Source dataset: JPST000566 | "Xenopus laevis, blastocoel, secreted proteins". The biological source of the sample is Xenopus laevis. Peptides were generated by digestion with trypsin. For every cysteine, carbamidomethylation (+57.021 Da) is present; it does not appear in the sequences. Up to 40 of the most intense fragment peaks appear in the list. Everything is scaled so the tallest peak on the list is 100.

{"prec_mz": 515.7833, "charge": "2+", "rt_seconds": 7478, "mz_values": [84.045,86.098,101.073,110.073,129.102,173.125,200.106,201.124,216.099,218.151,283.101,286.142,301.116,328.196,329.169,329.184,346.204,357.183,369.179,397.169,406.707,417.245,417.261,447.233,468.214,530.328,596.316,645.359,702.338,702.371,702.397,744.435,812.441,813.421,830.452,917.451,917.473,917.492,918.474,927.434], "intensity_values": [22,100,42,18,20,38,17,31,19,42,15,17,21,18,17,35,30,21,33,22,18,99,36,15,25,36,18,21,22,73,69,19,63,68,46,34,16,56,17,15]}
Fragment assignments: 218.151 (y2 +AK), 346.204 (y3 +Q), 417.245 (y4 +A), 530.328 (y5 +I), 645.359 (y6 +D), 702.371 (y7 +G), 830.452 (y8 +Q), 917.473 (y9 +S), 201.124 (b2 +LS), 329.184 (b3 +Q), 813.421 (b8), 129.102 (y1-H2O), 328.196 (y3-H2O), 812.441 (y8-H2O), 406.707 (y8-H2O²⁺), 369.179 (b4-NH3), 596.316 (b6-H2O), 173.125 (a2), 200.106 (int. AQ), 216.099 (int. SQ), 286.142 (int. GDI), 301.116 (int. QGD), 357.183 (int. GDIA), 84.045 (immonium Q-NH3), 86.098 (immonium L/I), 101.073 (immonium Q), 918.474 (y9 isotope)
Interpretation: LSQGDIAQAK, almost certain
Molecular formula: C43H75N13O16
Theoretical neutral mass: 1029.5455 Da
Mass error: +6.4 ppm
Cleavages seen: 8 of 9
Observed mass: 1029.552 Da